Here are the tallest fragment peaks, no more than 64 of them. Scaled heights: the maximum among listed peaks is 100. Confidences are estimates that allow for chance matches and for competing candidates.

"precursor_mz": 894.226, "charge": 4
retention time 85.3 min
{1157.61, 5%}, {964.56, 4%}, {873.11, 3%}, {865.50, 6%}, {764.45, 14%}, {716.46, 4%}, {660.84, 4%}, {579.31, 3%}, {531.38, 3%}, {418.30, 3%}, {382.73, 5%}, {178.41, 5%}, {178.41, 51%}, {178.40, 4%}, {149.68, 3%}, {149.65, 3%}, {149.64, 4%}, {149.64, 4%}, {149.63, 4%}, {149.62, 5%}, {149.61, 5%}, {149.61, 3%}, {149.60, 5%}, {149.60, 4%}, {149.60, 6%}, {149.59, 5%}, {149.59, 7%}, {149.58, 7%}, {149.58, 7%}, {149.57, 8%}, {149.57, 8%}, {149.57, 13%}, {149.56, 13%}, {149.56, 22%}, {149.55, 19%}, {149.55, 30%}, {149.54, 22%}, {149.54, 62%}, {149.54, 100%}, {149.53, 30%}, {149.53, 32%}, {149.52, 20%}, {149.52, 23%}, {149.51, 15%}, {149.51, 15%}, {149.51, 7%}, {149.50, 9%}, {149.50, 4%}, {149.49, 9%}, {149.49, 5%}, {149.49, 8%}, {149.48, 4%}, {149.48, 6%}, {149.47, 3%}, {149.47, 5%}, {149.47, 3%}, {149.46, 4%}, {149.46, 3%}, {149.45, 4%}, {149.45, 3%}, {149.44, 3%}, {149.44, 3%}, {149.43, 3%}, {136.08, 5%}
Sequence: (tmtpro)-ILGQEGDASYLASEISTWDGVIVTPSEK(tmtpro), probability 0.60
Observed mass: 3572.875 Da
Annotation:
mz,ion
136.08,imm Y
382.73,y4 2+
418.30,b1
531.38,b2
716.46,b4
764.45,y4
865.50,y5
964.56,y6
1157.61,b9-H2O

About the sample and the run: Species: Homo sapiens. For digestion, trypsin was used. Acquisition details: instrument Orbitrap Fusion Lumos, fragmentation HCD.